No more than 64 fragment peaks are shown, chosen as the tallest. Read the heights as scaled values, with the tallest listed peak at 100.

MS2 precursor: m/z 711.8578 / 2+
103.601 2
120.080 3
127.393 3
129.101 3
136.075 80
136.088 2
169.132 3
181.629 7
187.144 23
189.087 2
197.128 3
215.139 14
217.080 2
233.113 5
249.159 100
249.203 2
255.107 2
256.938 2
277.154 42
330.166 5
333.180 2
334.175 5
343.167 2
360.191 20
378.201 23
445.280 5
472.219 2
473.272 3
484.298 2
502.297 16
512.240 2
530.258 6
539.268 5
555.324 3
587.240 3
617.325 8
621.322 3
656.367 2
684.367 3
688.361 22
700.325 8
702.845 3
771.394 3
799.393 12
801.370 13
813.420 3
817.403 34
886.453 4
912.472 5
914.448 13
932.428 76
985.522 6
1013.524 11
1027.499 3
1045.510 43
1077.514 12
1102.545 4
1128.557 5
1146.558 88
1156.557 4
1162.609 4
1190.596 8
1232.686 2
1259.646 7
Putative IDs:
#1 YLTLDEADRLVD (prob. 0.99)
PTMs: none
Chemical formula: C62H99N15O23
Share of listed intensity explained: 83%
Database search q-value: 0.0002
Protein: DEAD-box ATP-dependent RNA helicase 35 (RH35, Q9LU46)
Residues: 305-316
Organism: Arabidopsis thaliana
Cleavage: one end was not made by the enzyme
Fragment assignments:
| m/z | ion |
|---|---|
| 136.08 | imm. Y |
| 187.14 | int. LT-CO |
| 197.13 | int. LT-H2O |
| 215.14 | int. LT |
| 233.11 | y2 |
| 249.16 | a2 |
| 277.15 | b2 |
| 330.17 | int. TLD |
| 360.19 | b3-H2O |
| 378.20 | b3 |
| 473.27 | b4-H2O |
| 502.30 | y4 |
| 530.26 | b9-H2O^2 |
| 539.27 | b9^2 |
| 617.33 | y5 |
| 621.32 | y11-H2O^2 |
| 688.36 | y6 |
| 702.85 | prec-H2O^2 |
| 799.39 | y7-H2O |
| 817.40 | y7 |
| 932.43 | y8 |
| 1027.50 | y9-H2O |
| 1045.51 | y9 |
| 1077.51 | b9 |
| 1128.56 | y10-H2O |
| 1146.56 | y10 |
| 1162.61 | a10 |
| 1190.60 | b10 |
| 1259.65 | y11 |

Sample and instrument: The biological source of the sample is Arabidopsis thaliana. Sample details: genotype: DCS2 overexpression (YFP tag); treatment: immunoprecipitation bait DCS2 (YFP tag). The digestion used trypsin. Fragmentation was carried out by HCD, with Orbitrap Fusion as the instrument.